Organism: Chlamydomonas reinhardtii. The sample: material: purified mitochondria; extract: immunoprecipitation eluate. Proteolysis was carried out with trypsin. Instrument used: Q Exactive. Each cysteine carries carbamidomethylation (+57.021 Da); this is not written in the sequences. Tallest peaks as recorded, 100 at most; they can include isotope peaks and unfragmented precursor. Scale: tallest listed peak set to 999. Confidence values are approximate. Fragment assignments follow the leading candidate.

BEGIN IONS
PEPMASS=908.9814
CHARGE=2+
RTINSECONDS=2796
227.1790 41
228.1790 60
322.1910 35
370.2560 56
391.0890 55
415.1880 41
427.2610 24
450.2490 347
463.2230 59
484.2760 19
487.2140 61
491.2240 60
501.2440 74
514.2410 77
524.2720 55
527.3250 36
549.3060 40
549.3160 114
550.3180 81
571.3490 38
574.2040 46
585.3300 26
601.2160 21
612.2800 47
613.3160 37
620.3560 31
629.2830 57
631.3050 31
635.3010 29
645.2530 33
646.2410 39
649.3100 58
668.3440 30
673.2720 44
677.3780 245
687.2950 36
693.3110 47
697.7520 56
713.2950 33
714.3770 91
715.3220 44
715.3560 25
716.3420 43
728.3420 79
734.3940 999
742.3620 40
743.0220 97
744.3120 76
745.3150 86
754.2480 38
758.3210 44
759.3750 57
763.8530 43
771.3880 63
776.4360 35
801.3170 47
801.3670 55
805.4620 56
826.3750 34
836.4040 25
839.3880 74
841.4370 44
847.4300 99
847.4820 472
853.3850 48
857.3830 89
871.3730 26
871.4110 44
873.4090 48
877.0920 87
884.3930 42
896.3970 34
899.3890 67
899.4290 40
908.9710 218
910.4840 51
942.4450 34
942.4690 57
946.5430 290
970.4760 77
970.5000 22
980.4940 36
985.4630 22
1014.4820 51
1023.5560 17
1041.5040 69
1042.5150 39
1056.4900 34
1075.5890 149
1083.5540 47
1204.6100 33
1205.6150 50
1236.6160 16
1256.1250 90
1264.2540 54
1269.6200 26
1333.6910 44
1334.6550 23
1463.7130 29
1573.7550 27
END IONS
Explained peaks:
| m/z | ion |
|---|---|
| 227.1790 | b2 |
| 322.1910 | y2 |
| 450.2490 | y4 |
| 484.2760 | b5 |
| 549.3160 | y5 |
| 550.3180 | y5 M+1 |
| 585.3300 | a6 |
| 613.3160 | b6 |
| 620.3560 | y6 |
| 677.3780 | y7 |
| 716.3420 | y14-NH3 2+ |
| 734.3940 | y8 |
| 742.3620 | b7 |
| 847.4820 | y9 |
| 853.3850 | b8-H2O |
| 871.4110 | b8 |
| 946.5430 | y10 |
| 970.4760 | b9 |
| 1075.5890 | y11 |
| 1083.5540 | b10 |
| 1204.6100 | y12 |
| 1333.6910 | y13 |
| 1573.7550 | y16-NH3 |
Rank 1: LLAADEEEVLGGAVGAFR
Assignment confidence: secure
Also possible: none found
Molecular formula: C80H129N21O27; Calculated mass: 1815.9367 Da; Precursor error: +6.4 ppm; Intensity explained: 46%; Source protein: Uncharacterized protein (CHLRE_06g300550v5, A0A2K3DQY7); Organism: Chlamydomonas reinhardtii